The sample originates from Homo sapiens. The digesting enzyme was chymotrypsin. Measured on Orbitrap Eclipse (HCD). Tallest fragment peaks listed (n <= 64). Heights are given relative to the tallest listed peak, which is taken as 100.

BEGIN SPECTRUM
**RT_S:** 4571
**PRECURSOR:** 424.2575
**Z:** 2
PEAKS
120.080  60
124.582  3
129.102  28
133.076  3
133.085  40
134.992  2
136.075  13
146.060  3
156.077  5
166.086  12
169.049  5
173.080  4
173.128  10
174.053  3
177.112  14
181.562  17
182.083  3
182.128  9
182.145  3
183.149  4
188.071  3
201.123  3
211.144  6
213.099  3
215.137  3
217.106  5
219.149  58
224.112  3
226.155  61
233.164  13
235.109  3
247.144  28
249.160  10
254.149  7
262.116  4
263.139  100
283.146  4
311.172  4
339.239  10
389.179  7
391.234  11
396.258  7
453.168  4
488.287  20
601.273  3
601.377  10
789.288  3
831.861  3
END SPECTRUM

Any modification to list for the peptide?
No modification to report.

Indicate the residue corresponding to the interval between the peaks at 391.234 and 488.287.
With a residue mass of 97.053, proline (P) matches the gap of 97.053.

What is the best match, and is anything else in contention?
VFIPKPF
Confidence: 0.99
Not ruled out: none found

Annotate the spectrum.
y1 at 166.086 | y2 at 263.139 | y3 at 391.234 | y4 at 488.287 | y5 at 601.377 | b2 at 247.144 | a2 at 219.149 | internal IP-CO at 183.149 | internal IP at 211.144 | internal PK at 226.155 | internal IPK at 339.239 | F immonium at 120.080

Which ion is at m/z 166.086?
It is y1 at m/z 166.086: the last residue (F), charge 1+.

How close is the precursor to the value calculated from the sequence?
The calculated value is m/z 424.2575, and the resulting error is +0.1 ppm.

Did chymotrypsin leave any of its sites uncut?
Number missed: 1, directly after F2.

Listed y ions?
y1, y2, y3, y4 and y5.